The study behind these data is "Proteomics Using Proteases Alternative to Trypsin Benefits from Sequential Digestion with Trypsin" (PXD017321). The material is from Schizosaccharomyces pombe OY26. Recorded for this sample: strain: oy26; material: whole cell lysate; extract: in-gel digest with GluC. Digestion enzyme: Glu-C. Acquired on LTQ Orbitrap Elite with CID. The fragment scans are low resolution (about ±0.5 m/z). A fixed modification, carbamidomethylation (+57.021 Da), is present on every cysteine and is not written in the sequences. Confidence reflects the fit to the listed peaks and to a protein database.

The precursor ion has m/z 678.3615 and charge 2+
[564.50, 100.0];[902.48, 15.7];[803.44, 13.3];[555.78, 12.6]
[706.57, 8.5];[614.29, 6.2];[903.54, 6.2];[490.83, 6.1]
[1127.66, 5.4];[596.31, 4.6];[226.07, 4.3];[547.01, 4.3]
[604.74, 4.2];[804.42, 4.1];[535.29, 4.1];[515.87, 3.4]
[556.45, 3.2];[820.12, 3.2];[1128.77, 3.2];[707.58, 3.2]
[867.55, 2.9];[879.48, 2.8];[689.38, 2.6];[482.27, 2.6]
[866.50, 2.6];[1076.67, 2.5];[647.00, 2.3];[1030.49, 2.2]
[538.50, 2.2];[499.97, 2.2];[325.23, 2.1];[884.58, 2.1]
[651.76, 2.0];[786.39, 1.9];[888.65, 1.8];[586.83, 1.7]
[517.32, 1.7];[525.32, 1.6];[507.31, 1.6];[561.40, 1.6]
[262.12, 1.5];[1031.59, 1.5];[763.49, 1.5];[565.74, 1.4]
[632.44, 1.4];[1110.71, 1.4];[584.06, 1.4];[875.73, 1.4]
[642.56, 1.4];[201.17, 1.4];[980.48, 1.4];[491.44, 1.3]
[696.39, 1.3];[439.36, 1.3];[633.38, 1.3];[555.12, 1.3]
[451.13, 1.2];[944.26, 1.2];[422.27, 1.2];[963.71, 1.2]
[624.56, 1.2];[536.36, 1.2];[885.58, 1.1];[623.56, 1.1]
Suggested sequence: EVPKVNKEGLNE (0.99)
Intensity explained: 62% | Cleavages seen: 5 of 11 | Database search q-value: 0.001 | Taxon: Schizosaccharomyces pombe
Identified fragments: 689.38 = y6; 803.44 = y7; 902.48 = y8; 1030.49 = y9; 515.87 = y9^2; 1127.66 = y10; 564.50 = y10^2; 884.58 = y8-H2O; 535.29 = b5-H2O; 1076.67 = b10-H2O; 555.78 = y10-H2O^2 or y10-NH3^2; 804.42 = y7 isotope; 885.58 = y8-H2O isotope; 903.54 = y8 isotope; 1031.59 = y9 isotope; 1128.77 = y10 isotope